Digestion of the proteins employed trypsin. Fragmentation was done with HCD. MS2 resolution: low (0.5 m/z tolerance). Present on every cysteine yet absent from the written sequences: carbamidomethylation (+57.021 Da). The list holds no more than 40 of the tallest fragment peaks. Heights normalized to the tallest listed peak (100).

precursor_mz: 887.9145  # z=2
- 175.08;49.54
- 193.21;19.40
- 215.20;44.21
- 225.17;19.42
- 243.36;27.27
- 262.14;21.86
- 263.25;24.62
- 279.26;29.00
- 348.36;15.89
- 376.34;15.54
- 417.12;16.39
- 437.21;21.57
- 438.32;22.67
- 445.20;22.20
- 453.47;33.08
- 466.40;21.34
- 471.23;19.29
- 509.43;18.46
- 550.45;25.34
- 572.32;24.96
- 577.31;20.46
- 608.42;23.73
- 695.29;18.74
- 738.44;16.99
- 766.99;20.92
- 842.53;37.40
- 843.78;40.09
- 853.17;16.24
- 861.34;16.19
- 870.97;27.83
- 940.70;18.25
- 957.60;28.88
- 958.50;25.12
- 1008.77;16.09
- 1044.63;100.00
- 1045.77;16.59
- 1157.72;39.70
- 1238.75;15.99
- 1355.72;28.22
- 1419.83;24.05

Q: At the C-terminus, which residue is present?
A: R = arginine.

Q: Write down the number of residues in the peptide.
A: It contains 14 residues.

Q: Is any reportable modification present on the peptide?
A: Yes, it carries oxidation on M5.

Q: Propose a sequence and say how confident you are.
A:
1) EILDM[Oxidation]LSDEYLFDR: 0.99

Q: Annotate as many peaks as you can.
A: 175.08 y1 | 550.45 y4 | 842.53 y6 | 957.60 y7 | 1044.63 y8 | 1157.72 y9 | 1419.83 y11 | 766.99 y12++ | 243.36 b2 | 225.17 b2-H2O | 453.47 b4-H2O | 215.20 a2 | 1045.77 y8 isotope

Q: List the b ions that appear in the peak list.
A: b2.

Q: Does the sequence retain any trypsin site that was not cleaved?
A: Missed cleavages: none.

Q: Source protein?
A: RiboL-PSP-HEPN domain-containing protein (DR_0219, Q9RXT7), residues 405 to 418.